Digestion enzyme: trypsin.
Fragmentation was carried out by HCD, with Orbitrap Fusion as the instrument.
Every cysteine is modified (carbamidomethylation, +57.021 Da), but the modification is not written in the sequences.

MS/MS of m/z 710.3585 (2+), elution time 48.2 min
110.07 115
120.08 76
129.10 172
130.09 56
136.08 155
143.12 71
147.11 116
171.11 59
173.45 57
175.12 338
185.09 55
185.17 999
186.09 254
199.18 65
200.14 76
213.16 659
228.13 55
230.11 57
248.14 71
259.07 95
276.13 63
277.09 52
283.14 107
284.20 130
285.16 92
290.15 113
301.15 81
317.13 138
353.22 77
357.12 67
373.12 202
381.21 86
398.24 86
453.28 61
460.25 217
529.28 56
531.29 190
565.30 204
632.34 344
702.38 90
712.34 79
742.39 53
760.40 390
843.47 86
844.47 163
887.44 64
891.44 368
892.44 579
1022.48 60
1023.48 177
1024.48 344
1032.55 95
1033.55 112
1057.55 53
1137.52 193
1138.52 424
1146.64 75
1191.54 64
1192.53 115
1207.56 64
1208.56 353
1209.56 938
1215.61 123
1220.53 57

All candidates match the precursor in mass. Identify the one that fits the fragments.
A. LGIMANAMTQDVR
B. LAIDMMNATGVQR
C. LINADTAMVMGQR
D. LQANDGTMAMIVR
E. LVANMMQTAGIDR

E

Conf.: 0.99
Matched peaks: 175.12 = y1, 185.17 = a2, 213.16 = b2, 230.11 = int. TAG, 283.14 = int. QTA-H2O, 284.20 = b3, 285.16 = int. VAN, 290.15 = y2, 301.15 = int. QTA, 317.13 = int. ANM, 381.21 = b4-NH3, 398.24 = b4, 460.25 = y4, 529.28 = b5, 531.29 = y5, 632.34 = y6, 742.39 = y7-H2O, 760.40 = y7, 891.44 = y8, 1022.48 = y9, 1207.56 = y11